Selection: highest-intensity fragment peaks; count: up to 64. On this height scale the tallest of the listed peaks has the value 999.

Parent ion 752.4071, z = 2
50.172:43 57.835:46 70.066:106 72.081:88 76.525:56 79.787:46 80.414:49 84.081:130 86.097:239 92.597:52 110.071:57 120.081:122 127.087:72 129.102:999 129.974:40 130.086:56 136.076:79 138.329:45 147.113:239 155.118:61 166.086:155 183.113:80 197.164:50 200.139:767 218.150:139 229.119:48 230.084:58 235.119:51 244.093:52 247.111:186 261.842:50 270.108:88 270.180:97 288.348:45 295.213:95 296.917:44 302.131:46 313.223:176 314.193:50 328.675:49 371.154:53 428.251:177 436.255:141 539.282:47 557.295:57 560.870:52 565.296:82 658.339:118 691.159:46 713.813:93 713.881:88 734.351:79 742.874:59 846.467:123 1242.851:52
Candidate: AKLDETPALEAFAK [firm]
Modified residues: none; Explained intensity: 63%; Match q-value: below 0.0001; Taxon: Cryptococcus neoformans; Order taken from the database: A1-K2, P7-L9, A11-F12
Ion assignments: 147.113 is y1; 218.150 is y2; 436.255 is y4; 565.296 is y5; 846.467 is y8; 200.139 is b2; 313.223 is b3; 428.251 is b4; 557.295 is b5; 658.339 is b6; 129.102 is y1-H2O; 130.086 is y1-NH3; 183.113 is b2-NH3; 295.213 is b3-H2O; 539.282 is b5-H2O; 229.119 is LD internal; 70.066 is imm P; 84.081 is imm K-NH3; 86.097 is imm L/I; 120.081 is imm F

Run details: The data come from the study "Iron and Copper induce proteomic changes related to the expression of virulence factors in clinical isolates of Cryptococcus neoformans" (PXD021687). The sample comes from Cryptococcus neoformans VNI. Sample conditions: strain: clinical isolate 2807 (VNI); material: cytoplasmic protein extract of yeast cells; medium: minimal medium. Peptides were generated by digestion with trypsin. The mass spectrometer was Q Exactive HF.